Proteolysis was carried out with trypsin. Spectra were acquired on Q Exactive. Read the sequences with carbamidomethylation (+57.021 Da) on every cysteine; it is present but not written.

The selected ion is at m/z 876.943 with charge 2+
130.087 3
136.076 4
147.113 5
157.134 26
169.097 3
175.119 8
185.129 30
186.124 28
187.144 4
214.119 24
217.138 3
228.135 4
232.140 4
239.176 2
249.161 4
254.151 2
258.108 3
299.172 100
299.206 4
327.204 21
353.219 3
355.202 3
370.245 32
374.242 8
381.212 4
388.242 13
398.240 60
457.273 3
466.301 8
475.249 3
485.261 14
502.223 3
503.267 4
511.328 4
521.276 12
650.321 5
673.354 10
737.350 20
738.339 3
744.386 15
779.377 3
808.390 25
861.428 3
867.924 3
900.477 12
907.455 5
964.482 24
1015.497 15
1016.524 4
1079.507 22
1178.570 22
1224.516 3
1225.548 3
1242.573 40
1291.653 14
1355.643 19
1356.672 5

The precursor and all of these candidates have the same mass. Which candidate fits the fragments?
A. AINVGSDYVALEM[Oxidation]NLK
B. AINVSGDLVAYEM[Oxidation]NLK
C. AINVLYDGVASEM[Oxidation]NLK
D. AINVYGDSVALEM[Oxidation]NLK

C.

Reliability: 99%
Matched peaks:
147.113  y1 +K
374.242  y3 +NL
521.276  y4 +M[Oxidation]
650.321  y5 +E
737.350  y6 +S
808.390  y7 +A
907.455  y8 +V
964.482  y9 +G
1079.507  y10 +D
1242.573  y11 +Y
1355.643  y12 +L
185.129  b2 +AI
299.172  b3 +N
398.240  b4 +V
511.328  b5 +L
130.087  y1-NH3
503.267  y4-H2O
673.354  y6-CH4SO
744.386  y7-CH4SO
900.477  y9-CH4SO
1178.570  y11-CH4SO
1225.548  y11-NH3
1291.653  y12-CH4SO
381.212  b4-NH3
157.134  a2
370.245  a4
186.124  int. NV-CO
214.119  int. NV
228.135  int. IN
327.204  int. INV
136.076  immonium Y